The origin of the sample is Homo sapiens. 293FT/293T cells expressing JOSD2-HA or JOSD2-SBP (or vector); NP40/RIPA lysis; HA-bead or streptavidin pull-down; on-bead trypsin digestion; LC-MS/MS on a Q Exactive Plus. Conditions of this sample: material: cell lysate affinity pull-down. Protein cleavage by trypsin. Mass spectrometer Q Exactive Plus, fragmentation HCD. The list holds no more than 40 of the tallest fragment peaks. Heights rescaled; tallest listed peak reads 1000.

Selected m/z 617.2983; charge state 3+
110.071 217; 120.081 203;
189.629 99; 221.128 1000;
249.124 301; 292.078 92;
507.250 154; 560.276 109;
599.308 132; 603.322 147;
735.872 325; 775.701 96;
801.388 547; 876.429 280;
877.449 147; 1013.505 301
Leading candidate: TFMC[Carbamidomethyl]LALHC[Carbamidomethyl]IANVGSR 90%
Modified residues: carbamidomethylation on C4 and carbamidomethylation on C9 | Molecular formula: C78H128N24O22S3 | Precursor error: -3.6 ppm | Cleavages seen: 6 of 15 | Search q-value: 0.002 | Measured neutral mass: 1848.873 Da | Termini: one end was not made by the enzyme
Peak identities: 110.071 (imm H); 120.081 (imm F); 221.128 (a2); 249.124 (b2); 292.078 (int. MC[Carbamidomethyl]); 507.250 (y9++); 599.308 (y11++); 603.322 (y6); 735.872 (y13++); 801.388 (y14++); 876.429 (y8); 1013.505 (y9)